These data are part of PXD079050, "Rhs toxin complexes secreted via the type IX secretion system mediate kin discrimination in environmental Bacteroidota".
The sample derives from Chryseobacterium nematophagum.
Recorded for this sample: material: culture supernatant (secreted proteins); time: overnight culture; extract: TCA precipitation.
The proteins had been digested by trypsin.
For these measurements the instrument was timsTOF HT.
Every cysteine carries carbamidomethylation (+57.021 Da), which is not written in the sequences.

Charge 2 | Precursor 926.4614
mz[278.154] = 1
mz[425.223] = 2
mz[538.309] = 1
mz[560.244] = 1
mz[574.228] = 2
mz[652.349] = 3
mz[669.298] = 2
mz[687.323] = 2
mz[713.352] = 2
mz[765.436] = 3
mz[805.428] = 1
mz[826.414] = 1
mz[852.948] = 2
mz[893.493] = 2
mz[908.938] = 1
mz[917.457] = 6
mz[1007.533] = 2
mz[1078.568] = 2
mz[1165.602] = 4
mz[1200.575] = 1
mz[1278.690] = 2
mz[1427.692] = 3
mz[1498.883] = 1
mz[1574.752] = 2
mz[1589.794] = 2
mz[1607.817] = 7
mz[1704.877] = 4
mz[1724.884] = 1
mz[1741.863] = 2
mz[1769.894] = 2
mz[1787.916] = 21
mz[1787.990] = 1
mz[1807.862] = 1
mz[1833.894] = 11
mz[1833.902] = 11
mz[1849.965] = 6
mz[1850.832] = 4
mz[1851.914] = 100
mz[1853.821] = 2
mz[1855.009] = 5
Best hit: M(ox)PQGGSLSANQINLFMK (prob. 0.99)
PTMs: oxidation on M1; Molecular formula: C79H130N22O25S2; Monoisotopic mass: 1850.9019 Da; Error: +3.4 ppm; Bond coverage: 12 of 16; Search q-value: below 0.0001; From protein: Cytochrome c domain-containing protein (D1632_17150, A0A3M7L613)
Marked peaks: {"y2": 278.154, "y3": 425.223, "y4": 538.309, "b6": 574.228, "y5": 652.349, "b7-18": 669.298, "b7": 687.323, "y6": 765.436, "y16^2+": 852.948, "y7": 893.493, "parent-18^2+": 917.457, "y8": 1007.533, "y9": 1078.568, "y10": 1165.602, "b12": 1200.575, "y11": 1278.690, "b14": 1427.692, "b15": 1574.752, "y15-18": 1589.794, "y15": 1607.817, "y16": 1704.877, "parent": 1851.914}